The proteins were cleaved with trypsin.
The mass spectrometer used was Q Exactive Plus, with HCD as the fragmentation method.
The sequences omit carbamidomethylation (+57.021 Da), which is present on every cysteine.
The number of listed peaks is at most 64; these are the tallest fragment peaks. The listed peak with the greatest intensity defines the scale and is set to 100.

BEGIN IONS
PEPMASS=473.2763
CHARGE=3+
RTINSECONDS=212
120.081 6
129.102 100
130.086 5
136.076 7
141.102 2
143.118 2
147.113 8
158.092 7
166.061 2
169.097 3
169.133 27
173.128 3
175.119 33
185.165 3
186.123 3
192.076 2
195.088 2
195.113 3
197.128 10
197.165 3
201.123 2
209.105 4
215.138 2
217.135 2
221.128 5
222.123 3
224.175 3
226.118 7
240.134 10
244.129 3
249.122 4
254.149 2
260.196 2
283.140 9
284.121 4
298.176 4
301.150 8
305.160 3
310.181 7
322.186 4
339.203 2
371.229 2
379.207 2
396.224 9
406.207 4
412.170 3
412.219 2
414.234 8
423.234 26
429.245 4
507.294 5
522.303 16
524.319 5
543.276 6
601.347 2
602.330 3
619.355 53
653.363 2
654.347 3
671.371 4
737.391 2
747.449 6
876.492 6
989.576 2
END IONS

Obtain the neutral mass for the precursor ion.
Result 1416.807 Da; calc: (m/z − 1.00728) × 3.

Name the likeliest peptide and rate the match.
#1 KGDKLEKPVTFR (prob. 0.99)

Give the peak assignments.
175.119 [y1]; 322.186 [y2]; 423.234 [y3]; 522.303 [y4]; 619.355 [y5]; 310.181 [y5^2+]; 747.449 [y6]; 876.492 [y7]; 989.576 [y8]; 186.123 [b2]; 301.150 [b3]; 429.245 [b4]; 671.371 [b6]; 158.092 [y1-NH3]; 305.160 [y2-NH3]; 406.207 [y3-NH3]; 601.347 [y5-H2O]; 602.330 [y5-NH3]; 169.097 [b2-NH3]; 283.140 [b3-H2O]; 284.121 [b3-NH3]; 412.219 [b4-NH3]; 524.319 [b5-H2O]; 653.363 [b6-H2O]; 654.347 [b6-NH3]; 169.133 [int PV-CO]; 173.128 [int VT-CO]; 197.128 [int PV]; 201.123 [int VT]; 221.128 [int TF-CO]; 244.129 [int DK]; 249.122 [int TF]; 298.176 [int PVT]; 371.229 [int KLE]; 414.234 [int GDKL]; 120.081 [F immonium]